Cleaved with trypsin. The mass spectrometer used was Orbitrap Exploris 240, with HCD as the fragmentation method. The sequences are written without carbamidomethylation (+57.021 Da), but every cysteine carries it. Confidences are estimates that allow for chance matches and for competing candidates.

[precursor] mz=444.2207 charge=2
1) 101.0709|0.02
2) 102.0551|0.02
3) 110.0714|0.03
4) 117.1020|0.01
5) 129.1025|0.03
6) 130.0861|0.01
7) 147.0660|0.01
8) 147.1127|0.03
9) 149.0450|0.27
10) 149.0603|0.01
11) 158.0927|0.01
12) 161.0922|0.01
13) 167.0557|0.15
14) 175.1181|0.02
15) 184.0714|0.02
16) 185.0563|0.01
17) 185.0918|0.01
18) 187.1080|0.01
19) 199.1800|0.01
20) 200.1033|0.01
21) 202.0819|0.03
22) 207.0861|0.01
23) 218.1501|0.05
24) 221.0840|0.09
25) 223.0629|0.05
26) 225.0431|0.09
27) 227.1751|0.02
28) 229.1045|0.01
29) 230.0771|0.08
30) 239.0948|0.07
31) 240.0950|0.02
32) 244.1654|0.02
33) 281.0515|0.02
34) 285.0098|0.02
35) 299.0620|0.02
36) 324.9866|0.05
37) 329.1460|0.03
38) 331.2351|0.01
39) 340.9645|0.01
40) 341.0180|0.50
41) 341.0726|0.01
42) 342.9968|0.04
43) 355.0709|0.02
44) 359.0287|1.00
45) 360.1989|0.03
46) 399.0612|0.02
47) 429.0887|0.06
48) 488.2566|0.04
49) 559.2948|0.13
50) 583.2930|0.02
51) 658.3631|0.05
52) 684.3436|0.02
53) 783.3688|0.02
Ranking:
  NDVAQANR - fairly high
Modified residues: none | Molecular formula: C34H58N14O14 | Calculated monoisotopic mass: 886.4257 Da | Cleavages seen: 5 of 7 | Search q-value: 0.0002 | Neutral mass: 886.427 Da | Order taken from the database: N1-D2, A6-N7
Fragment assignments:
m/z 101.07: imm. Q
m/z 158.09: y1-NH3
m/z 175.12: y1
m/z 202.08: a2
m/z 230.08: b2
m/z 329.15: b3
m/z 360.20: y3
m/z 488.26: y4
m/z 559.29: y5
m/z 658.36: y6